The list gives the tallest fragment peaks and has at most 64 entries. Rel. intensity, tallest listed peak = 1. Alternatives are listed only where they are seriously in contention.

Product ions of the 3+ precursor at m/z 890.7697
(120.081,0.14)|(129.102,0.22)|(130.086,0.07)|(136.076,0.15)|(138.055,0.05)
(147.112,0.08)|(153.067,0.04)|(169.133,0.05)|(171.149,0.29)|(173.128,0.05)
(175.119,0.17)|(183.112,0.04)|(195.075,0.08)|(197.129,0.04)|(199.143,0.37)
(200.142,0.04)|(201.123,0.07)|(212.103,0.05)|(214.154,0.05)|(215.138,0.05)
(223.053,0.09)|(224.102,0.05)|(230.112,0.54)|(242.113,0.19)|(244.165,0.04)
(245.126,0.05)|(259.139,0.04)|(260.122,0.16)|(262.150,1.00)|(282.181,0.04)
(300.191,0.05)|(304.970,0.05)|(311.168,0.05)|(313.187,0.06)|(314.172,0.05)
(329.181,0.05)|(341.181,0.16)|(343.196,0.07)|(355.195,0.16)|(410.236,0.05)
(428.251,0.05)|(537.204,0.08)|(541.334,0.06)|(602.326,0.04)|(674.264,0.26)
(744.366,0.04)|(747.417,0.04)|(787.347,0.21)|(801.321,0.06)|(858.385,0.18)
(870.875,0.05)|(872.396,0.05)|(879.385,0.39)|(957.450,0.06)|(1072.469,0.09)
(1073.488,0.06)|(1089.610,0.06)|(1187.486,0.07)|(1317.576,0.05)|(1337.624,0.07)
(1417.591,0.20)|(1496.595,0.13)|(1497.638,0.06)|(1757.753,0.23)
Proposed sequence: VVTQLTGTLPSGVTEDDVALHC[+57.0215]N[+0.9840]SR - 99%
PTMs: carbamidomethylation on C22 and deamidation on N23; Elemental formula: C111H184N32O42S; Calculated monoisotopic mass: 2669.2967 Da; Error: -3.5 ppm; Backbone bonds with an ion: 14 of 24; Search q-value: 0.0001; Source protein: BCAS3 microtubule associated cell migration factor (Bcas3, Q8CCN5)
Labelled peaks:
(120.081,0.14) n/a|(129.102,0.22) n/a|(130.086,0.07) n/a|(136.076,0.15) n/a|(138.055,0.05) n/a
(147.112,0.08) n/a|(153.067,0.04) n/a|(169.133,0.05) n/a|(171.149,0.29) a2|(173.128,0.05) int(VT-CO)
(175.119,0.17) y1|(183.112,0.04) int(VT-H2O)|(195.075,0.08) n/a|(197.129,0.04) int(LT-H2O)|(199.143,0.37) b2
(200.142,0.04) n/a|(201.123,0.07) int(VT)|(212.103,0.05) int(TQ-H2O)|(214.154,0.05) n/a|(215.138,0.05) int(LT)
(223.053,0.09) n/a|(224.102,0.05) int(PSG-H2O)|(230.112,0.54) int(TQ)|(242.113,0.19) int(PSG)|(244.165,0.04) n/a
(245.126,0.05) y2-NH3|(259.139,0.04) n/a|(260.122,0.16) int(TGT)|(262.150,1.00) y2|(282.181,0.04) b3-H2O
(300.191,0.05) b3|(304.970,0.05) n/a|(311.168,0.05) int(VTQ-H2O)|(313.187,0.06) n/a|(314.172,0.05) n/a
(329.181,0.05) int(VTQ)|(341.181,0.16) int(PSGV)|(343.196,0.07) int(TQL)|(355.195,0.16) int(LPSG)|(410.236,0.05) b4-H2O
(428.251,0.05) b4|(537.204,0.08) y4|(541.334,0.06) b5|(602.326,0.04) n/a|(674.264,0.26) y5
(744.366,0.04) n/a|(747.417,0.04) n/a|(787.347,0.21) y6|(801.321,0.06) n/a|(858.385,0.18) y7
(870.875,0.05) y16-NH3++|(872.396,0.05) n/a|(879.385,0.39) y16++|(957.450,0.06) y8|(1072.469,0.09) y9
(1073.488,0.06) n/a|(1089.610,0.06) n/a|(1187.486,0.07) n/a|(1317.576,0.05) n/a|(1337.624,0.07) n/a
(1417.591,0.20) y12|(1496.595,0.13) n/a|(1497.638,0.06) n/a|(1757.753,0.23) y16

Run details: Taxonomy: Mus musculus. Recorded for this sample: material: male germ cells; fraction: fraction 2. Proteolysis was carried out with trypsin. The measurements used Q Exactive HF as the mass spectrometer and HCD for fragmentation.